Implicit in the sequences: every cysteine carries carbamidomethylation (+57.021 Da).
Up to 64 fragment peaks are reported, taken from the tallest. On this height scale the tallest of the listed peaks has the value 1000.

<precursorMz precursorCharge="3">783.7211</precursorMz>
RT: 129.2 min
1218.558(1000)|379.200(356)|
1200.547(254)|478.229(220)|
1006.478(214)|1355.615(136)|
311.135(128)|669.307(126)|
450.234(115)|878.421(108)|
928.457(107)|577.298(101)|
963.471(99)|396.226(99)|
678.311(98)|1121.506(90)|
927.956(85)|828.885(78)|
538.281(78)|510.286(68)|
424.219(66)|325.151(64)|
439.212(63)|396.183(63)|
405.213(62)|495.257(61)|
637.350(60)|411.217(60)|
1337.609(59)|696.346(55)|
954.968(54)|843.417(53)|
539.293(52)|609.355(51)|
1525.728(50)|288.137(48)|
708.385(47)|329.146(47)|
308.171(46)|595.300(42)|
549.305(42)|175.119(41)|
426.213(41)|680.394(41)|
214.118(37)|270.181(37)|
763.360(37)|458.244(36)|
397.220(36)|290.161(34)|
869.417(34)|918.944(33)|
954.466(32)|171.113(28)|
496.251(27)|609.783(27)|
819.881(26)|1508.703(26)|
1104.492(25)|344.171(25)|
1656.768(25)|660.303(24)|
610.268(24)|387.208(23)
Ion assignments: {"1218.558": "y9", "1200.547": "y9-H2O", "478.229": "b5-NH3", "1006.478": "y7", "1355.615": "y10", "311.135": "b3", "669.307": "y10-H2O^2", "878.421": "y14^2", "928.457": "y15^2+i", "577.298": "b6-NH3", "963.471": "y16^2", "396.226": "a4", "678.311": "y10^2", "1121.506": "y8", "927.956": "y15^2", "828.885": "y13^2", "424.219": "b4", "325.151": "int D[-18.0106]NL", "439.212": "int MGLH", "495.257": "b5", "1337.609": "y10-H2O", "696.346": "y5", "954.968": "y16-NH3^2", "843.417": "y6", "1525.728": "y12", "288.137": "int VMG", "308.171": "int GLH", "595.300": "y4", "175.119": "y1", "270.181": "int AVV", "763.360": "y12^2", "869.417": "b16-NH3^2", "918.944": "y15-H2O^2", "954.466": "y16-H2O^2", "171.113": "int AV", "609.783": "y9^2", "819.881": "y13-H2O^2", "1508.703": "y12-NH3", "344.171": "y2-NH3", "1656.768": "y13", "387.208": "int VVMG"}
Best candidate: VD[-18.0106]NLAVVMGLHPDYFTSFWR
Chance of being right: 85%
Formula: C111H157N27O28S
Calculated mass: 2348.1412 Da
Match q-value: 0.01
Source protein: Sestrin-2 (SESN2, P58004)
Organism: Homo sapiens

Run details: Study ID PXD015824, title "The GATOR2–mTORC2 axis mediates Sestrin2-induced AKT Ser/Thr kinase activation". Species: Homo sapiens. The sample: strain: HepG2; material: cell lysate; extract: anti-Flag pull-down; time: 24 h after adenovirus. Digested with trypsin. The instrument was Orbitrap Fusion, and the fragmentation method was HCD.